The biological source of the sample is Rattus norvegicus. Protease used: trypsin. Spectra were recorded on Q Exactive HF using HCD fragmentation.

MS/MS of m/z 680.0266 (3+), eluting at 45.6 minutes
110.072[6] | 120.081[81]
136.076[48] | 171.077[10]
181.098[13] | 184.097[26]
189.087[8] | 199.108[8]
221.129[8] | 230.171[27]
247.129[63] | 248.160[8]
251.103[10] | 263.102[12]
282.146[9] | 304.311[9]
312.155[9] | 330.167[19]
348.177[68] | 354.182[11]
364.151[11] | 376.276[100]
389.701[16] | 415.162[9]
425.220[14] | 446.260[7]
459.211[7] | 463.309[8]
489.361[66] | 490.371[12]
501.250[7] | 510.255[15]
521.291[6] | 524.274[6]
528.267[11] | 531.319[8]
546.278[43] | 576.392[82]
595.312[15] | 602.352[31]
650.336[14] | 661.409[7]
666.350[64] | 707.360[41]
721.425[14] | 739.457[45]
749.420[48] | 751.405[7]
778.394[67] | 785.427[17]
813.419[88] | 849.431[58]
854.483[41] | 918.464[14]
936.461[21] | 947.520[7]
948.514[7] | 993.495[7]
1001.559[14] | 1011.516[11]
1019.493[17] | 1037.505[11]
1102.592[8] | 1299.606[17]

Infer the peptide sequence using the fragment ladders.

The 3+ precursor ion, m/z 680.0266, has neutral mass 2037.058 Da.

Stepping through the y ions from the C-terminus, beginning from water plus a proton (19.018):
y1 376.276: +357.258 = K(+229.16)
y2 489.361: +113.085 = L/I
y3 576.392: +87.031 = S
y4 739.457: +163.065 = Y
y5 854.483: +115.026 = D
y6 1001.559: +147.076 = F
y7 1102.592: +101.033 = T
From the final y ion to the full peptide (MH+): 935.47 = a stretch of undetermined residues

b fragments, read from the N-terminus, starting with one proton (1.007):
b(n) 521.291: +520.284 = a gap consistent with Q + Y, after taking off the terminal +229.16
b(n) 650.336: +129.045 = E
b(n) 707.360: +57.024 = G
b(n) 778.394: +71.034 = A
b(n) 849.431: +71.037 = A
b(n) 936.461: +87.030 = S
b(n) 1037.505: +101.044 = T
b(n) 1299.606: +262.101 = a gap consistent with D + F

The steps fix (520.284 Da)EGAASTFDYSLK[TMT6plex], where a mass stands for residues that they leave open. L stands for leucine or isoleucine, which have the same mass.

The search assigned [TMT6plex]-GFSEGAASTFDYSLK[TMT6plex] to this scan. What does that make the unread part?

520.284 = [TMT6plex]-GFS (calculated 520.285)
Peptide mass: 2037.046 Da (calculated).

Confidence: firm
Assigned peaks: 120.081 (imm. F); 136.076 (imm. Y); 171.077 (int. ST-18); 189.087 (int. ST); 230.171 (tag ion); 251.103 (int. YS); 263.102 (int. FD); 364.151 (int. FSE); 376.276 (y1); 489.361 (y2); 521.291 (b3); 576.392 (y3); 650.336 (b4); 666.350 (y10^2); 707.360 (b5); 739.457 (y4); 778.394 (b6); 849.431 (b7); 854.483 (y5); 936.461 (b8); 1001.559 (y6); 1019.493 (b9-18); 1037.505 (b9); 1102.592 (y7); 1299.606 (b11)